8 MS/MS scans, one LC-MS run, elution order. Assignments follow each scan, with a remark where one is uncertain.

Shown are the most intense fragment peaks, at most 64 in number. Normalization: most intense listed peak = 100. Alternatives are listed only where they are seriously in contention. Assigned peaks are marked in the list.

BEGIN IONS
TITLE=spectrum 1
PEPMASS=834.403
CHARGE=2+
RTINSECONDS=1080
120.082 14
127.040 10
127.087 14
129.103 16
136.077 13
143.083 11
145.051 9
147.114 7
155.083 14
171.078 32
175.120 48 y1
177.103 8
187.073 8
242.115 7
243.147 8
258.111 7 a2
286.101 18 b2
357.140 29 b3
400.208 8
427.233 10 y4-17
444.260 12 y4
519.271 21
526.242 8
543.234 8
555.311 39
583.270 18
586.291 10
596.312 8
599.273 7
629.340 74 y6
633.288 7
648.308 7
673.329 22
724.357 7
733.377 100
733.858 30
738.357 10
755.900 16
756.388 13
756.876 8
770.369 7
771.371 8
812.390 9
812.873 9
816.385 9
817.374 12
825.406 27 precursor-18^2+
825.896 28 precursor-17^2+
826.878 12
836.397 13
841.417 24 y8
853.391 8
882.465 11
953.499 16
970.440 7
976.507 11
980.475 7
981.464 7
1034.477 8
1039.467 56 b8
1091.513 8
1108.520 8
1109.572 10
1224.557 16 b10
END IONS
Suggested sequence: [+27.9949]-EQAWQRPDGQPATR (prob. 35%)

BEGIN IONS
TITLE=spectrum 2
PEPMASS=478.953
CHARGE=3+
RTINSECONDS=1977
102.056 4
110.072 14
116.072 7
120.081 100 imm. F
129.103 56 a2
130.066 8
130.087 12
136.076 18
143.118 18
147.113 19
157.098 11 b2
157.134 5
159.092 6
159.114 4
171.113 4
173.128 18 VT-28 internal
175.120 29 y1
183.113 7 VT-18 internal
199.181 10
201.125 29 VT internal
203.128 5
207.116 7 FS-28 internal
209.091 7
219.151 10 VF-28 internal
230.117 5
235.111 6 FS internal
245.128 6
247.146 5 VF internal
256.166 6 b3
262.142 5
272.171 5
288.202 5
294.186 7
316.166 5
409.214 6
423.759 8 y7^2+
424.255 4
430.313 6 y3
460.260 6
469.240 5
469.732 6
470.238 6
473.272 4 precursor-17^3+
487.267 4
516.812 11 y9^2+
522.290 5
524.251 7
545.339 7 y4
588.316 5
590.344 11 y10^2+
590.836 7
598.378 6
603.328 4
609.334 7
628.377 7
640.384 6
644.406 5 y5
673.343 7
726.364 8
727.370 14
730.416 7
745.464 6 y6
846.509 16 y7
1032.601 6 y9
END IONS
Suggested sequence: GVVFSVTTVDLK[+14.0157]R (prob. 85%)
Calculated mass: 1433.8242 Da; Matched intensity: 54%; Organism: Homo sapiens; Order not shown by the fragments: G1-V2, S5-V6, L11-K12

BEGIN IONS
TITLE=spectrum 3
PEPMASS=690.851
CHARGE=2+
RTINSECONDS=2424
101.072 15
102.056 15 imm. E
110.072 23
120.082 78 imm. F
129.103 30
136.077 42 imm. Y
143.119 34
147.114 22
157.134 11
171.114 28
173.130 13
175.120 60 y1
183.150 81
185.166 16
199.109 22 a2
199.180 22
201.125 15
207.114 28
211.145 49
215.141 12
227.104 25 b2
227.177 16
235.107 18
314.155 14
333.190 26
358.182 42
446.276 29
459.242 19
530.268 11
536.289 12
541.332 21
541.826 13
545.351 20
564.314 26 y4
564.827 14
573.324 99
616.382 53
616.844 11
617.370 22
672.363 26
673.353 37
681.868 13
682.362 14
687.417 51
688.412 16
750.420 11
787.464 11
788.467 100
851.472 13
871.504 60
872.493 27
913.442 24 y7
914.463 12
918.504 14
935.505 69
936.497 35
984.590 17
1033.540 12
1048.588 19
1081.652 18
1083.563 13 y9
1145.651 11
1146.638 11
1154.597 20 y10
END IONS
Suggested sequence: PEAGLGEYLFER (prob. 60%)

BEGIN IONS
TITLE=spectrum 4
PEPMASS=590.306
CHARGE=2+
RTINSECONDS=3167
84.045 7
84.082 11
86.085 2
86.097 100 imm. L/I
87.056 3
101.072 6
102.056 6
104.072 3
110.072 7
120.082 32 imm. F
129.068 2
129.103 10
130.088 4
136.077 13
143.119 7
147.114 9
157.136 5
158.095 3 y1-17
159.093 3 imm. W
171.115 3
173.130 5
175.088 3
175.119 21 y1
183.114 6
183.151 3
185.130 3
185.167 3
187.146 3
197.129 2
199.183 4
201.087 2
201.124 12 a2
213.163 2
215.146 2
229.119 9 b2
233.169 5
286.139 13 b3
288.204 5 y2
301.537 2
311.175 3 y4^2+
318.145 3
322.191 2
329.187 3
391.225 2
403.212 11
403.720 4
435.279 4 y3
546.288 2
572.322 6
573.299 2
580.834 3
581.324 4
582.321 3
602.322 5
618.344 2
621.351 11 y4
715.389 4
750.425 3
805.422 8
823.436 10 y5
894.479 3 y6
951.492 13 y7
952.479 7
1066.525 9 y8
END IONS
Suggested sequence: LDGAW[+15.9949]WFLR (prob. 75%)

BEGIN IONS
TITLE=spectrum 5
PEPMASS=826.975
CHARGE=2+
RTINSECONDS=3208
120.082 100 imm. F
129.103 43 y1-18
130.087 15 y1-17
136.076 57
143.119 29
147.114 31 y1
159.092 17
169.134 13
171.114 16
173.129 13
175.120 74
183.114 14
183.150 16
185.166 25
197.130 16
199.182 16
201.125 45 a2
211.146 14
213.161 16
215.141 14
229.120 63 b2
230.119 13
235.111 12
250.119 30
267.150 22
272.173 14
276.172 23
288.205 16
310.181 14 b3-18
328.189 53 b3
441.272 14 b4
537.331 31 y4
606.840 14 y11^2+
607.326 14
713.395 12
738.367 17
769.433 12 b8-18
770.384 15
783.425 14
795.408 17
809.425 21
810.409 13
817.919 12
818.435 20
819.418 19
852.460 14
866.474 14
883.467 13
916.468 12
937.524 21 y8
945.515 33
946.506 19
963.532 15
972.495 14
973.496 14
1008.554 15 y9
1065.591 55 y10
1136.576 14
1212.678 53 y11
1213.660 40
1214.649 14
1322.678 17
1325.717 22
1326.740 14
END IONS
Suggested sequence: EVVIFGAASELFTK[+14.0157]K (prob. 80%)

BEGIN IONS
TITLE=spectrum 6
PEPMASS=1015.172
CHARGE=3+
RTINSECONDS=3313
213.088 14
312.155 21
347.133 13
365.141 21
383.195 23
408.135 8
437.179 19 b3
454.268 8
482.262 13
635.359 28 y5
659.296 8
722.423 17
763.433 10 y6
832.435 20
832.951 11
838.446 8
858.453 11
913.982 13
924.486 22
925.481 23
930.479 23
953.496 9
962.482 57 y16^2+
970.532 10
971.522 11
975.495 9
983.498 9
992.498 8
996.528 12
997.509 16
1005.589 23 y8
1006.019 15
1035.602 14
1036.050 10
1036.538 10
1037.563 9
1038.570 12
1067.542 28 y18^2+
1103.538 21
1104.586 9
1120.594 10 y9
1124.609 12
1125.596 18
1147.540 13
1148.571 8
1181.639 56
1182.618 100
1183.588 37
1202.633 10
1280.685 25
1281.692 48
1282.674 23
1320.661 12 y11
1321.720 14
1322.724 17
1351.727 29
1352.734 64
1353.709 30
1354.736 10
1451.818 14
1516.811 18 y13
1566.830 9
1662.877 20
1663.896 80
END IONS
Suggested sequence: SYWLSTTAPLPM[+15.9949]M[+31.9898]PVAEDEIKPYISR (prob. 35%); or SYWLSTTAPLP[+15.9949]MM[+31.9898]PVAEDEIKPYISR (prob. 5%)

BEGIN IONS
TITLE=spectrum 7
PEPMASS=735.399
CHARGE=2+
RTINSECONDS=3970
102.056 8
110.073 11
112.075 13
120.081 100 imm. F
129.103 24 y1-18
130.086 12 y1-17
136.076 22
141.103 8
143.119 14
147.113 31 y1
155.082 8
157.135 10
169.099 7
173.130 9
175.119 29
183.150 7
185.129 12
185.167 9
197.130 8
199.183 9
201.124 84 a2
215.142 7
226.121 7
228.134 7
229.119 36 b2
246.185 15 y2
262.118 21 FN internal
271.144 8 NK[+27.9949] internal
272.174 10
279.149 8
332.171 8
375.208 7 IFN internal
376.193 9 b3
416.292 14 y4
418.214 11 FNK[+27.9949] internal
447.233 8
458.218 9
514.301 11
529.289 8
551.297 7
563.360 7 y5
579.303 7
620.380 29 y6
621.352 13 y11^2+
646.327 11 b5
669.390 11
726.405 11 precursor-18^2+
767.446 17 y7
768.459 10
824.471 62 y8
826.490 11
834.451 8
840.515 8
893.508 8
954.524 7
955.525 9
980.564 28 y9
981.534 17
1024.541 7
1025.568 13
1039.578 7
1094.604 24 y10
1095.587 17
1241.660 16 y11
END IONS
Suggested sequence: DIFNK[+27.9949]GFGFGLVK (prob. 90%)
Calculated mass: 1468.7715 Da; Matched intensity: 59%; Organism: Homo sapiens; Order not shown by the fragments: D1-I2, G10-L11

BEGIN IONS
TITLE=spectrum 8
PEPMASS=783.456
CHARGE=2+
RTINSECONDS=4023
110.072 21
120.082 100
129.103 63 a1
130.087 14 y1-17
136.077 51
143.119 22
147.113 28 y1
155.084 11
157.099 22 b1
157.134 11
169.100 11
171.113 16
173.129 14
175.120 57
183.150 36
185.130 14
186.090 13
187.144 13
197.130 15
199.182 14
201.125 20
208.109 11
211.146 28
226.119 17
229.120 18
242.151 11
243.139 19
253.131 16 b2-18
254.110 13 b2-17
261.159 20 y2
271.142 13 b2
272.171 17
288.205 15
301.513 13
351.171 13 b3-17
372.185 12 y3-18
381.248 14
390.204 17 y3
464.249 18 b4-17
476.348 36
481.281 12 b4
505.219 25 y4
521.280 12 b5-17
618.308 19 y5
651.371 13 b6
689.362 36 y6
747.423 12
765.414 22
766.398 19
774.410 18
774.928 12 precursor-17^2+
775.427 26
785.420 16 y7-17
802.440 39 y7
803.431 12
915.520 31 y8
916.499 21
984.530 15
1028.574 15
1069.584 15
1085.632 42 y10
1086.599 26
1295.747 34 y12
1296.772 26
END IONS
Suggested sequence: [+27.9949]-KNPLGLIIALDENK (prob. 50%); or K[+27.9949]NPLGLIIALDENK (prob. 40%)
Organism: Homo sapiens

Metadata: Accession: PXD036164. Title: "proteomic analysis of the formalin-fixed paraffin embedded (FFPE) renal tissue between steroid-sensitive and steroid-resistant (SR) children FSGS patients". This one is from Homo sapiens. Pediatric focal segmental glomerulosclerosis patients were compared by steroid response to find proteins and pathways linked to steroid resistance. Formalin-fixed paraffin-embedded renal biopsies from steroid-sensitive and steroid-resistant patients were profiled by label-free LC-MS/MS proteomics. The sample: material: kidney biopsy, formalin-fixed paraffin-embedded; clinical group: focal segmental glomerulosclerosis (children). Protein digestion was performed with trypsin. Fragmentation: HCD; instrument: Q Exactive HF.